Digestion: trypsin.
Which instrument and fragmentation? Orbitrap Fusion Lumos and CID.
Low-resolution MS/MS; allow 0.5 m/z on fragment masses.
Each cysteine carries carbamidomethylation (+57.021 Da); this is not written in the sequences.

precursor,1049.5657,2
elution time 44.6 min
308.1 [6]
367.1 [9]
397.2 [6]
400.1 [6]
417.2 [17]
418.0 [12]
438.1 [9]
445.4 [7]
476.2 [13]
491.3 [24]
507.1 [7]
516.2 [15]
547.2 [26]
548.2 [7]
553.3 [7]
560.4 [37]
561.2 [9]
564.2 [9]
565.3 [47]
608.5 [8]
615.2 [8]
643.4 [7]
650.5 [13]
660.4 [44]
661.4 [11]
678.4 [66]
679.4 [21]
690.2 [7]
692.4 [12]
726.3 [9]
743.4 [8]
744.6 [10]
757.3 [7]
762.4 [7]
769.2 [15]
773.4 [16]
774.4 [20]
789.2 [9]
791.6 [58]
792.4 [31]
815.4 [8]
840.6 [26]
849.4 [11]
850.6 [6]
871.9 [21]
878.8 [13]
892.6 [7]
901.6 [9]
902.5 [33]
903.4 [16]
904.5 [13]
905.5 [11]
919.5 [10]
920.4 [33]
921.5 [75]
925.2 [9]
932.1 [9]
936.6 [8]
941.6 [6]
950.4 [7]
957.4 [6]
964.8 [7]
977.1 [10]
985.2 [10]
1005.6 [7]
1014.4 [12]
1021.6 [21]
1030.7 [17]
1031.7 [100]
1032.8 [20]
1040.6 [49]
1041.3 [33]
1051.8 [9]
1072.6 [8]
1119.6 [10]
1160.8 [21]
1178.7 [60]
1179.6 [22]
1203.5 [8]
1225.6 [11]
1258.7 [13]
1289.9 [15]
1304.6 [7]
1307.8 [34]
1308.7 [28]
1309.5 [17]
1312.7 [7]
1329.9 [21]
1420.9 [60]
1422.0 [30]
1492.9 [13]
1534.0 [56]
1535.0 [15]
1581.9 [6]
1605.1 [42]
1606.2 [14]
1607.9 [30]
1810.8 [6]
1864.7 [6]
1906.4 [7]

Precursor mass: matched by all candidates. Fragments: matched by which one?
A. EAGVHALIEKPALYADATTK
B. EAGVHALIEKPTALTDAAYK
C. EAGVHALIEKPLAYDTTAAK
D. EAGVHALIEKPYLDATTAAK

Candidate C.

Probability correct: 99%
Fragment ions: 491.3 y5, 565.3 b6, 650.5 a7, 660.4 b7-H2O, 661.4 b7-H2O 13C, 678.4 b7, 679.4 b7 13C, 791.6 b8, 792.4 b8 13C, 840.6 y8, 892.6 a9, 902.5 b9-H2O, 903.4 b9-H2O 13C, 921.5 y17++, 936.6 y9-NH3, 985.2 y19++, 1030.7 b10-H2O, 1031.7 b10-NH3, 1032.8 b10-NH3 13C, 1040.6 p-H2O++, 1178.7 y11, 1179.6 y11 13C, 1258.7 b12, 1289.9 y12-H2O, 1307.8 y12, 1308.7 y12 13C, 1312.7 b13-NH3, 1329.9 b13, 1420.9 y13, 1422.0 y13 13C, 1492.9 b14, 1534.0 y14, 1535.0 y14 13C, 1605.1 y15, 1606.2 y15 13C, 1607.9 b15